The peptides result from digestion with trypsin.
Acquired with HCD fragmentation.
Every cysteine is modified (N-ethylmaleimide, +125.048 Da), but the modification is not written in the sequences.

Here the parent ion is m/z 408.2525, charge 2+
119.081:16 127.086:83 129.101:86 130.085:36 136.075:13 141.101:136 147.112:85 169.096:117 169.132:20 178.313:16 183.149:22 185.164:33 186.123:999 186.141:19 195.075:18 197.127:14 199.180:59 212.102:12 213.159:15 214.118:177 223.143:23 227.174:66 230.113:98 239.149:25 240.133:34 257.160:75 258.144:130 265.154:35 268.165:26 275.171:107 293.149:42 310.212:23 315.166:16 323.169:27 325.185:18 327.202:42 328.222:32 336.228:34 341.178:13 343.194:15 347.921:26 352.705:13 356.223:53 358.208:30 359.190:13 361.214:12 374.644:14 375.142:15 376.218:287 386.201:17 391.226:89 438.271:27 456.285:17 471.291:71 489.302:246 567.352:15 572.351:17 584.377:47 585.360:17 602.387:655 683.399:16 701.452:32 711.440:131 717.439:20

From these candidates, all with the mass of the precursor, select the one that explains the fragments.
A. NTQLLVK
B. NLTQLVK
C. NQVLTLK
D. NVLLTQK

D
b and y ions matched to peaks: 2 for A, 2 for B, 2 for C and 8 for D.

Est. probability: 0.99
Identified fragments: {"y1-H2O": 129.101, "y1-NH3": 130.085, "y1": 147.112, "int. VL-CO": 185.164, "a2": 186.123, "int. LL-CO": 199.180, "int. TQ-H2O": 212.102, "int. VL": 213.159, "b2": 214.118, "int. LL": 227.174, "int. TQ": 230.113, "y2-H2O": 257.160, "y2-NH3": 258.144, "y2": 275.171, "int. LLT-H2O": 310.212, "int. LTQ-H2O": 325.185, "b3": 327.202, "int. LLT": 328.222, "int. LTQ": 343.194, "y3-H2O": 358.208, "y3-NH3": 359.190, "y3": 376.218, "y4-H2O": 471.291, "y4": 489.302, "y5-H2O": 584.377, "y5-NH3": 585.360, "y5": 602.387, "y6": 701.452}